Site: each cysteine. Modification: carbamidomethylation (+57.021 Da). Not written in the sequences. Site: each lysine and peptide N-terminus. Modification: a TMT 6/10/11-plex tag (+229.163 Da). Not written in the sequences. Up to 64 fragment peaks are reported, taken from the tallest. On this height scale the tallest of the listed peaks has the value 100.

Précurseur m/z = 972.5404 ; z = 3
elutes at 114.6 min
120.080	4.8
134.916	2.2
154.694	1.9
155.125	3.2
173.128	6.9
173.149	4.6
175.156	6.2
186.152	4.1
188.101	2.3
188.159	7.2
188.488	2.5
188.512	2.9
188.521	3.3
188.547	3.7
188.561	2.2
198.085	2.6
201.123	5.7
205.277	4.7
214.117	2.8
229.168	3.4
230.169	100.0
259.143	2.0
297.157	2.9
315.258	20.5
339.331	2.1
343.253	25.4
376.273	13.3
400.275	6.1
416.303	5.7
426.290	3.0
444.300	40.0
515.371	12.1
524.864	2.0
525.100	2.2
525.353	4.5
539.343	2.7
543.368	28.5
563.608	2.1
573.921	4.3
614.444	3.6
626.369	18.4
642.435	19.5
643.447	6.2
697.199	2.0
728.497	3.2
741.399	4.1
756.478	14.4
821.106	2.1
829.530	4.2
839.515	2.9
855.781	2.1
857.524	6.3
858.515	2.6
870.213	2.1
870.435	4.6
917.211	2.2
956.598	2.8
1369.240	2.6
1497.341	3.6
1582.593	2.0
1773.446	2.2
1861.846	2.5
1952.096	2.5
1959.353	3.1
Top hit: LTVVNTVGFGDQINKEDSYK isolated at M+1 [secure, 98%]
Explained intensity: 76% | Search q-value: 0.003 | Source protein: NFKB repressing factor (NKRF, A0A671X553) | Residues: 97-116 | Organism: Sparus aurata | Precursor neutral mass: 2914.599 Da (M+1 peak) | Residues the ladder does not order: G8-K15
Annotation: [(120.080, "Imm-F"), (173.128, "int. TV-CO"), (201.123, "int. TV"), (214.117, "int. VN"), (230.169, "intact tag"), (315.258, "a1"), (343.253, "b1"), (376.273, "y1"), (416.303, "a2"), (426.290, "b2-H2O"), (444.300, "b2"), (515.371, "a3"), (525.353, "b3-H2O"), (539.343, "y2"), (543.368, "b3"), (614.444, "a4"), (626.369, "y3"), (642.435, "b4"), (643.447, "b4 13C"), (741.399, "y4"), (756.478, "b5"), (829.530, "a6"), (839.515, "b6-H2O"), (857.524, "b6"), (858.515, "b6 13C"), (870.435, "y5"), (956.598, "b7")]

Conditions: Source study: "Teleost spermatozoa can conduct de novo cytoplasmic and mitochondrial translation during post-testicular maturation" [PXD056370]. organism=Sparus aurata. enzyme=trypsin. How were the ions fragmented? By HCD.